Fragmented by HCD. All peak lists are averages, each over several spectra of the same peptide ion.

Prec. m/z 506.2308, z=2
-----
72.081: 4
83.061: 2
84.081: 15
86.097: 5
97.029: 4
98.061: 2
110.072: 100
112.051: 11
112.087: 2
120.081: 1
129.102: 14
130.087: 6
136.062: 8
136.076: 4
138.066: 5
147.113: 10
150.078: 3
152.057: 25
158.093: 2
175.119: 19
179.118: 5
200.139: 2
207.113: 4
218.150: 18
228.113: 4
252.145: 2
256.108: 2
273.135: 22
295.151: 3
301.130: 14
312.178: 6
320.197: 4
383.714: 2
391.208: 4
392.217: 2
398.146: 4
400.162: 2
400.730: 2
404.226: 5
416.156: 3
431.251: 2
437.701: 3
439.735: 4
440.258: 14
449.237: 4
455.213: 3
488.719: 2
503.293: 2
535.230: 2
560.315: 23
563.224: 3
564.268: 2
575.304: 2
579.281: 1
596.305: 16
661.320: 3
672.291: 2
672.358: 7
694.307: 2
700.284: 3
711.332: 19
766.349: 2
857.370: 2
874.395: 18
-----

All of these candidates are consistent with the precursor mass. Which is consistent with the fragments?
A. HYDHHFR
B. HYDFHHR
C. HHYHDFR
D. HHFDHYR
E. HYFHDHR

Candidate B.

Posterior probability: 99%
Marked peaks:
immonium H	110.072
immonium R-NH3	112.087
immonium F	120.081
immonium Y	136.076
y1-NH3	158.093
y1	175.119
a2	273.135
y2-NH3	295.151
b2	301.130
y2	312.178
b3-H2O	398.146
int DFH	400.162
b3	416.156
y6^2	437.701
y3	449.237
a4	535.230
b4	563.224
y4-NH3	579.281
y4	596.305
a5	672.291
y5-NH3	694.307
b5	700.284
y5	711.332
y6-NH3	857.370
y6	874.395